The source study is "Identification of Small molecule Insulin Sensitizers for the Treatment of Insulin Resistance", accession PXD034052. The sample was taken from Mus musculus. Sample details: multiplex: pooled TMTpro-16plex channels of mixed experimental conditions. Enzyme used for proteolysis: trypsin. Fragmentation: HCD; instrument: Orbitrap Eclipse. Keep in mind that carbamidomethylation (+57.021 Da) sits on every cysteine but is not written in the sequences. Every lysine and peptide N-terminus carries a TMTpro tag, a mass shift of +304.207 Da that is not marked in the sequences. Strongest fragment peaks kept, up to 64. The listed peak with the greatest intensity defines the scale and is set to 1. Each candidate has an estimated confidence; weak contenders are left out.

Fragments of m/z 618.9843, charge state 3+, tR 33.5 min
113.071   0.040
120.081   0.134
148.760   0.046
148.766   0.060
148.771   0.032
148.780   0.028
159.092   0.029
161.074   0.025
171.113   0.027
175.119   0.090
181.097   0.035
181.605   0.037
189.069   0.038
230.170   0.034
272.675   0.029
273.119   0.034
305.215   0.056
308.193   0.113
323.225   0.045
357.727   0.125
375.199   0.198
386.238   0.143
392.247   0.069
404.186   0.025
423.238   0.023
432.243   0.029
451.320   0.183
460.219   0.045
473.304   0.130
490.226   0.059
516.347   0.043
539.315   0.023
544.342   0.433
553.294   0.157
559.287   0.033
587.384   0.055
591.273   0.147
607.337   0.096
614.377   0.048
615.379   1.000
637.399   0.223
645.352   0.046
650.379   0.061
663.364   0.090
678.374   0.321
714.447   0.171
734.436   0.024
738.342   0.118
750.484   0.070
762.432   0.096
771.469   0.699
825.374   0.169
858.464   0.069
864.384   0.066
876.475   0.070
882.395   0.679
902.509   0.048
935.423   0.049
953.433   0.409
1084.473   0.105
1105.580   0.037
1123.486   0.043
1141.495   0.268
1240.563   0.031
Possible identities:
* PAAAVGMAGSFTDAER - 99%
Chemical formula: C73[13C]7H128N20[15N]2O26S
Monoisotopic mass: 1853.9266 Da
Precursor error: +2.4 ppm
Bonds covered: 13 of 15
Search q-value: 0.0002
From protein: Kinesin-1 heavy chain (Kif5b, Q61768)
Precursor neutral mass: 1853.931 Da
Fragment assignments:
imm. F: 120.081
internal GM-CO: 161.074
internal AV: 171.113
y_1: 175.119
internal GM: 189.069
whole tag: 305.215
y_3: 375.199
y_7-H2O^2: 404.186
b_2: 473.304
y_4: 490.226
a_3: 516.347
b_3: 544.342
a_4: 587.384
y_5: 591.273
b_4: 615.379
b_5: 714.447
y_6: 738.342
b_6: 771.469
y_7: 825.374
y_8-H2O: 864.384
y_8: 882.395
b_7: 902.509
y_9-H2O: 935.423
y_9: 953.433
y_10: 1084.473
y_11-H2O: 1123.486
y_11: 1141.495
y_12: 1240.563